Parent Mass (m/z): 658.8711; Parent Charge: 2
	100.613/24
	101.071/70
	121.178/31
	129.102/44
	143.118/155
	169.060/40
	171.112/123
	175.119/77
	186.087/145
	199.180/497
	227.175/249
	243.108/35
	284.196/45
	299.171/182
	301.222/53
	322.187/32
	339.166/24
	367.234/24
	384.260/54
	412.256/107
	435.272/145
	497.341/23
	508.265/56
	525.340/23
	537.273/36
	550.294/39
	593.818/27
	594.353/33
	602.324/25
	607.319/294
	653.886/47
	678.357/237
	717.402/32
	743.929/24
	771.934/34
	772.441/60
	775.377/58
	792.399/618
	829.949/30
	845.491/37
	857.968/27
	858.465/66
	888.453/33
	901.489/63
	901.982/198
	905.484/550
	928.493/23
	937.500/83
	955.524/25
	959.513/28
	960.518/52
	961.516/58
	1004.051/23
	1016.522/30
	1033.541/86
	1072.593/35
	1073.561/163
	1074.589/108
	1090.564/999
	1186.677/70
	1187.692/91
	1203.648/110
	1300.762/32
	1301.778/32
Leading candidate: ILGQLNAGDLFR, 99%
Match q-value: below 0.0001
Protein: Methionine--tRNA ligase (Amuc_2103, B2UPN4)
Position in protein: 490-501
Measured neutral mass: 1315.728 Da
Order not shown by the fragments: none
Ions assigned: y10 = 1090.564, y7 = 792.399, y8 = 905.484, a2 = 199.180, y5 = 607.319, b2 = 227.175, y6 = 678.357, int LGQ = 299.171, int LG-CO = 143.118, y3 = 435.272, int GQ = 186.087, int LG = 171.112, y11 = 1203.648, b4 = 412.256, y9 = 1033.541, y1 = 175.119, Q immonium = 101.071, y7-NH3 = 775.377, y9-H2O++ = 508.265, a4 = 384.260, b3 = 284.196, y4 = 550.294, y10-NH3++ = 537.273, int NAG = 243.108, y8-NH3 = 888.453, y2 = 322.187, y9-NH3 = 1016.522, y11-NH3++ = 593.818, y11++ = 602.324, b5 = 525.340, a5 = 497.341

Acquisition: The sample originates from Akkermansia muciniphila ATCC BAA-835. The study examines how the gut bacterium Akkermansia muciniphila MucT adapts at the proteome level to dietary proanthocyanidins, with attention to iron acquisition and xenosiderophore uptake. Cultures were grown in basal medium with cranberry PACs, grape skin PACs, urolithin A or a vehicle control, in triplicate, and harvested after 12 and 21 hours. Sample details: strain: MucT (ATCC BAA-835); material: cells; medium: basal medium; treatment: vehicle control; time: 21 h. Cleavage enzyme: trypsin. Instrument and fragmentation method: Orbitrap Exploris 480, HCD.